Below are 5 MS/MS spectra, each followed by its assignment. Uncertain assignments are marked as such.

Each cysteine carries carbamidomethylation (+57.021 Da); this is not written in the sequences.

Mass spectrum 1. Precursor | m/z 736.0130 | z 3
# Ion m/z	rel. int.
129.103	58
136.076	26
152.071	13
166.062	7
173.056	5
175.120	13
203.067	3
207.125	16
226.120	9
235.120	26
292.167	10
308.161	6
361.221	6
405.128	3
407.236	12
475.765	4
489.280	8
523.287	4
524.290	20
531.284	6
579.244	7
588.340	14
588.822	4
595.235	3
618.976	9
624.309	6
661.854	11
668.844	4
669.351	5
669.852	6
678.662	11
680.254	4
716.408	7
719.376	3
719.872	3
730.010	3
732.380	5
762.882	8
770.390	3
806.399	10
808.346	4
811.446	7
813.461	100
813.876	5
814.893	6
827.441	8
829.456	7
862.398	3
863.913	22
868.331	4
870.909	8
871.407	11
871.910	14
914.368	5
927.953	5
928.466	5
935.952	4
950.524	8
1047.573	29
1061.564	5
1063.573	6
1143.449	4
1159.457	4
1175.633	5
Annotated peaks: none
Suggested sequence: no confident match

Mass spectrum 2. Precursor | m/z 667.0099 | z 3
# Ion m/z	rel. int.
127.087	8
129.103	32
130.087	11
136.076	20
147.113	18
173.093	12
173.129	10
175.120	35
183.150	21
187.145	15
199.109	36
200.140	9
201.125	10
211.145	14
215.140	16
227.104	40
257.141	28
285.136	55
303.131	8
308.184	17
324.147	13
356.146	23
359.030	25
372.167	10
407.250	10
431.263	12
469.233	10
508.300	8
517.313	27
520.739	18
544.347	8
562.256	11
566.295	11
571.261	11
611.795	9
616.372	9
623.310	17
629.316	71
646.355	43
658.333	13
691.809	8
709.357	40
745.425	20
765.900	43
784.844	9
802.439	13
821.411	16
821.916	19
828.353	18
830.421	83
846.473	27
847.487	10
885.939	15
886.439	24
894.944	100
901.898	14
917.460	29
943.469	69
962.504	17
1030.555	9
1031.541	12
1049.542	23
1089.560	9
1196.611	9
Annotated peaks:
173.129 → TV-CO internal
175.120 → y1
183.150 → a2
187.145 → TL-CO internal
199.109 → PE-CO internal
201.125 → TV internal
211.145 → b2
215.140 → TL internal
227.104 → PE internal
356.146 → PEE internal
469.233 → b4
517.313 → y4
629.316 → y16 3+
646.355 → y5
709.357 → y12 2+
745.425 → y6
765.900 → y13 2+
821.411 → y14-H2O 2+
821.916 → y14-NH3 2+
830.421 → y14 2+
846.473 → y7
885.939 → y15-H2O 2+
886.439 → y15-H2O 2+ isotope
894.944 → y15 2+
943.469 → y16 2+
1089.560 → y9
Suggested sequence: LPEELGRDQN(+0.98)TVETLQR - 0.70 or LPEELGRDQ(+0.98)NTVETLQR - 0.25
The doubt is over which residue is modified.
From protein: Spectrin beta chain, non-erythrocytic 1 (SPTBN1, Q01082)

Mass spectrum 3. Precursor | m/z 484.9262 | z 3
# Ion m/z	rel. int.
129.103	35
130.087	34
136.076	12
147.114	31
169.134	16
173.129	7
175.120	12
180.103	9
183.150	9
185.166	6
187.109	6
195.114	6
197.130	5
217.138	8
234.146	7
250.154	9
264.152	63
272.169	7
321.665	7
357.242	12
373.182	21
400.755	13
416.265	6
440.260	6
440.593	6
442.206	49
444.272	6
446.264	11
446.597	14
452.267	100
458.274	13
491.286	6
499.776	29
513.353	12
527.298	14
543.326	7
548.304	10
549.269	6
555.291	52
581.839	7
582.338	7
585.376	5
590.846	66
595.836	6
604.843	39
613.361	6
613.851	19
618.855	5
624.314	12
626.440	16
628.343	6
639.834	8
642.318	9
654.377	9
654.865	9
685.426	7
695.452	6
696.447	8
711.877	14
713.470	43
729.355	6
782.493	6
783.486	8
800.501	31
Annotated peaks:
129.103 → y1-H2O
130.087 → y1-NH3
147.114 → y1
321.665 → b6-H3PO4 2+
357.242 → y6 2+
373.182 → b3
400.755 → y7 2+
442.206 → b4-H3PO4
452.267 → parent-H3PO4 3+
499.776 → b9-H3PO4 2+
513.353 → y4
548.304 → b10-H3PO4 2+
555.291 → b5-H3PO4
604.843 → b11-H3PO4 2+
626.440 → y5
639.834 → y11-H2O 2+
642.318 → b6-H3PO4
696.447 → y6-NH3
713.470 → y6
729.355 → b7-H3PO4
782.493 → y7-H2O
800.501 → y7
Suggested sequence: RTDS(+79.97)LSSLRPIK - 0.95
Mods: phosphorylation on S4 | From protein: Beta-crystallin B2 (CRYBB2, P43320) | Residues whose order the peaks leave open: R1-D3, S4-L5, R9-I11

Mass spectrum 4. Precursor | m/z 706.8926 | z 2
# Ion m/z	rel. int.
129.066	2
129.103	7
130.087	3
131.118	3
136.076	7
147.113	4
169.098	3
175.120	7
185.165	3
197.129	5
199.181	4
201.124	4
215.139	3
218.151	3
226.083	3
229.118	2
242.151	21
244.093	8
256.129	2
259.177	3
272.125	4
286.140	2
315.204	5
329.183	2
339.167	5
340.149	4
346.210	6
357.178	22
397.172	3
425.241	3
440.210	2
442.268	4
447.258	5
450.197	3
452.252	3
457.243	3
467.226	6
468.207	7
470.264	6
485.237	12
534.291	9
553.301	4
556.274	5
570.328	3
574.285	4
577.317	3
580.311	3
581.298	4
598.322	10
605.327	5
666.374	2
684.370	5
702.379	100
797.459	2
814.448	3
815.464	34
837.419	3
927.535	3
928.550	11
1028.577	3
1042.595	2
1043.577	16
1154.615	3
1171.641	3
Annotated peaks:
129.066 → b2
129.103 → y1-H2O
130.087 → y1-NH3
147.113 → y1
169.098 → PA internal
201.124 → y2-NH3
218.151 → y2
229.118 → N(+0.98)I internal
242.151 → b3
244.093 → QN(+0.98) internal
256.129 → PAS internal
329.183 → y4-NH3
346.210 → y4
357.178 → LQN(+0.98) internal
447.258 → y5
457.243 → a5
467.226 → b5-H2O
468.207 → b5-NH3
470.264 → LQN(+0.98)I internal
485.237 → b5
534.291 → y6
570.328 → a6
577.317 → y12-H2O 2+
580.311 → b6-H2O
581.298 → b6-NH3
598.322 → b6
605.327 → y7
684.370 → y8-H2O
702.379 → y8
797.459 → y9-H2O
815.464 → y9
928.550 → y10
1043.577 → y11
1154.615 → y12-NH3
1171.641 → y12
Suggested sequence: GALQN(+0.98)IIPASTGAAK - 0.95 or GALQ(+0.98)NIIPASTGAAK - 0.05
The doubt is over which residue is modified.
Mods: deamidation on N5 | From protein: Glyceraldehyde-3-phosphate dehydrogenase (GAPDH, P04406) | Residues whose order the peaks leave open: G1-A2, G12-A13

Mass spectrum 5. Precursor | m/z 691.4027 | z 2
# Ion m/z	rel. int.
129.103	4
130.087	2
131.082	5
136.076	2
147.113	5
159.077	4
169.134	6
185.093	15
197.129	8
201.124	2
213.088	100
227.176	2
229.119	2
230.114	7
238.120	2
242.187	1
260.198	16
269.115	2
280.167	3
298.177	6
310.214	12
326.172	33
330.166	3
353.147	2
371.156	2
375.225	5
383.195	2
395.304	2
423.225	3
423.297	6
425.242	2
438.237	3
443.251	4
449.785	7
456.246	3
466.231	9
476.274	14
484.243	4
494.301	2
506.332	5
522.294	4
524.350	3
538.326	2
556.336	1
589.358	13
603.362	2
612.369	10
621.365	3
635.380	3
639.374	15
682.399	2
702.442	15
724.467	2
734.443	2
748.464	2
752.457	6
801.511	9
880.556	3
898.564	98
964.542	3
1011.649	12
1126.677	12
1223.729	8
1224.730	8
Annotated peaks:
129.103 → y1-H2O
130.087 → y1-NH3
131.082 → a2
147.113 → y1
159.077 → b2
169.134 → PV-CO internal
185.093 → PD-CO internal
197.129 → PV internal
201.124 → DL-CO internal
213.088 → PD internal
227.176 → LL internal
229.119 → DL internal
238.120 → b3-H2O
242.187 → y2-H2O
260.198 → y2
310.214 → LPV internal
326.172 → PDL internal
330.166 → LTD internal
353.147 → b4-H2O
371.156 → b4
375.225 → y3
423.225 → PDLP internal
423.297 → LPVL internal
425.242 → DLPV internal
443.251 → LLTD internal
449.785 → y8 2+
456.246 → a5
466.231 → b5-H2O
476.274 → y4
484.243 → b5
506.332 → y9 2+
522.294 → PDLPV internal
524.350 → PVLLT internal
589.358 → y5
603.362 → y11-H2O 2+
612.369 → y11 2+
635.380 → PDLPVL internal
639.374 → PVLLTD internal
682.399 → parent-H2O 2+
702.442 → y6
801.511 → y7
880.556 → y8-H2O
898.564 → y8
1011.649 → y9
1126.677 → y10
1223.729 → y11
1224.730 → y11 isotope
Suggested sequence: GTPDLPVLLTDLK - 0.99
Mods: none | From protein: Aldehyde dehydrogenase 1A1 (ALDH1A1, P00352) | Residues whose order the peaks leave open: G1-T2

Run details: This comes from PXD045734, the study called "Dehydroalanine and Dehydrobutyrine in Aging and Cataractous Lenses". organism=Homo sapiens. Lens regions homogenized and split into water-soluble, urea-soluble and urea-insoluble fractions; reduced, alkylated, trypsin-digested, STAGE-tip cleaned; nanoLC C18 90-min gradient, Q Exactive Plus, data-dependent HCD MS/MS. Proteolysis: trypsin. Fragmentation | HCD.